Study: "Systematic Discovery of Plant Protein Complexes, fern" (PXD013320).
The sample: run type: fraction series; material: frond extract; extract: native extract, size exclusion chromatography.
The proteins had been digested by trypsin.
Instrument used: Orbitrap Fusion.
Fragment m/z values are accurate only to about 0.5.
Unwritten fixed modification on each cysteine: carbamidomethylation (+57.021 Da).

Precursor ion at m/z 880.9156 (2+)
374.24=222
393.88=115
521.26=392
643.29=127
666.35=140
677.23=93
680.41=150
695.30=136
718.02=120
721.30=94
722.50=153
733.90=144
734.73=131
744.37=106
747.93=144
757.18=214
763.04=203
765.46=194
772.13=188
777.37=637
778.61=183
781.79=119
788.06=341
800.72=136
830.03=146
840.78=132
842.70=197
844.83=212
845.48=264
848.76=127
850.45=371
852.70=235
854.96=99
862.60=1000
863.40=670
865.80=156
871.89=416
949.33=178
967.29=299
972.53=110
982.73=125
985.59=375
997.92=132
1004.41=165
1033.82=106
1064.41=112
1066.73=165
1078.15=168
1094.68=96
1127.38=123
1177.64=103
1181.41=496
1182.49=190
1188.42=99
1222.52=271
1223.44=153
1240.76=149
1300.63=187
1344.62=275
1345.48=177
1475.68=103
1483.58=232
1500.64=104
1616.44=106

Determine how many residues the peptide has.
A total of 15 residues.

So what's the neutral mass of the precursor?
By the relation M = (m/z − 1.00728) × 2, M is 1759.817 Da.

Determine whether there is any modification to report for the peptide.
None.

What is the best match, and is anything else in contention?
VSTEYDSEESIFLNK
Probability correct: 99%

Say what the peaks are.
1181.41 → y10
871.89 → p-H2O^2
521.26 → y4
850.45 → y7
788.06 → y13^2
1344.62 → y11
1222.52 → b11-H2O
374.24 → y3
1182.49 → y10 isotope
1345.48 → y11 isotope
1223.44 → b11-H2O isotope
695.30 → b6
1127.38 → b10
1500.64 → b13
721.30 → y6
677.23 → b6-H2O

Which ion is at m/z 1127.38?
Assignment for m/z 1127.38: b10, i.e. the first 10 residues (VSTEYDSEES), charge 1+.

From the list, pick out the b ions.
b6, b10 and b13.